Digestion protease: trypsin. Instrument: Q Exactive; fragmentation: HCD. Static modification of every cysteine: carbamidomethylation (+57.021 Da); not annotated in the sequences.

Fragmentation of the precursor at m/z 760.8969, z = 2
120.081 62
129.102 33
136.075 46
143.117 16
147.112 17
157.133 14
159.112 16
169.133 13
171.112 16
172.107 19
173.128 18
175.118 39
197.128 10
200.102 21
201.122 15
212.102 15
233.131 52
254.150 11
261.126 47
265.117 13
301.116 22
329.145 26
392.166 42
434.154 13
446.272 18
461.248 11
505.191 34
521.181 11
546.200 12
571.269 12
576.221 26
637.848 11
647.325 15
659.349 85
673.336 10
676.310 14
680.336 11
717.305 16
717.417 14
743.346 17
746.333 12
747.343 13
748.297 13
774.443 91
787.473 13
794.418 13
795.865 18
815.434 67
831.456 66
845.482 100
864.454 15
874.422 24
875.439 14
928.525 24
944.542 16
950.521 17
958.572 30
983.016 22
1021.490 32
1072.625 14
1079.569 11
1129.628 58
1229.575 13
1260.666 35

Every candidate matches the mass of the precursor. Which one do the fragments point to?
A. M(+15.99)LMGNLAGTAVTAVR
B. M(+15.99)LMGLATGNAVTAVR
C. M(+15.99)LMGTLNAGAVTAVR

Candidate A: M(+15.99)LMGNLAGTAVTAVR. The b and y ion matches total 12 for A, 7 for B and 7 for C.

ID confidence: high
Labelled peaks: y9 at 845.48, y8 at 774.44, y12 at 1129.63, a2 at 233.13, b2 at 261.13, b3 at 392.17, y1 at 175.12, y13 at 1260.67, y10 at 958.57, y4 at 446.27, y7 at 717.42, b6 at 676.31, b7 at 747.34, b5-NH3 at 546.20, b2-CH4SO at 197.13